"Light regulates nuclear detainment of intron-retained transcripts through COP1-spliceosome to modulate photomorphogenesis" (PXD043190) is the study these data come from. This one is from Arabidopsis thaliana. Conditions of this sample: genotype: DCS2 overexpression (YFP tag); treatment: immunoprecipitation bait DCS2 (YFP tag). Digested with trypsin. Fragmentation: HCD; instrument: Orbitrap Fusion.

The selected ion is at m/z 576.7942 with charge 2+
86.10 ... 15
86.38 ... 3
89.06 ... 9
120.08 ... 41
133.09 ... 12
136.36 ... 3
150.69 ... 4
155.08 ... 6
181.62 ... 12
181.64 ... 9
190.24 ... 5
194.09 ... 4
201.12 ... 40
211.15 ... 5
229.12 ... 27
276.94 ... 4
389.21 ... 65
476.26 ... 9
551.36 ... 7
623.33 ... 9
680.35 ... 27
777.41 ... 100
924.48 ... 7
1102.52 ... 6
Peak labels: 86.10 immonium L/I, 120.08 immonium F, 155.08 internal PG, 201.12 a(2)+, 229.12 b(2)+, 389.21 y(7)++, 476.26 y(4)+, 623.33 y(5)+, 680.35 y(6)+, 777.41 y(7)+, 924.48 y(8)+
Best candidate: DLFPGFGRPF (99%)
Intensity explained: 81% | Backbone bonds with an ion: 5 of 9 | Termini: one end was not made by the enzyme | Order not fixed by the main ion series: D1-L2, G7-F10